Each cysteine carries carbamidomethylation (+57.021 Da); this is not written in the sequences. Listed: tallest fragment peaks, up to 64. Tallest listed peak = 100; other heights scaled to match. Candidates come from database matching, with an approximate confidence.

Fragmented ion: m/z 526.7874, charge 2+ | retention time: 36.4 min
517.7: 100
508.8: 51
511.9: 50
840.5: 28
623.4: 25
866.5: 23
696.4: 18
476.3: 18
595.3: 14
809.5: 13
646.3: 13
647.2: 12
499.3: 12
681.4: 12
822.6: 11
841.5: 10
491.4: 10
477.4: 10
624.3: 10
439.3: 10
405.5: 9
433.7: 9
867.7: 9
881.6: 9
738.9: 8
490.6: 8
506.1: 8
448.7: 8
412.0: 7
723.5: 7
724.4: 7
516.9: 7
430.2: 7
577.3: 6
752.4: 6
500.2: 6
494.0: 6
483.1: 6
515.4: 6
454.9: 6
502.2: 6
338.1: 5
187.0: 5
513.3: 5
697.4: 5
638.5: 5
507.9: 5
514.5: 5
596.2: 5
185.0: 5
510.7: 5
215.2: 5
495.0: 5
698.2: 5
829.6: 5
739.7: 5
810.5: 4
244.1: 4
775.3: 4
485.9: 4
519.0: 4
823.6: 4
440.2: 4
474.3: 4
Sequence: unassigned
Neutral mass: 1051.560 Da

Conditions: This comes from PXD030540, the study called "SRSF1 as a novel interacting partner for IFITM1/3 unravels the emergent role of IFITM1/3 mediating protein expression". Biological source: Homo sapiens. The study looks for protein interaction partners of IFITM1 in SiHa cervical cancer cells, to explain how IFITM1/3 support interferon gamma induced synthesis of proteins such as HLA-B. SBP-tagged IFITM1 or empty SBP vector was expressed in SILAC light or heavy labelled cells, and streptavidin pull-downs at 24 h and 48 h after transfection were mixed and analysed by LC-MS/MS. Cleaved with trypsin. Which instrument and fragmentation? LTQ Orbitrap Elite and CID. Fragment tolerance: 0.5 m/z.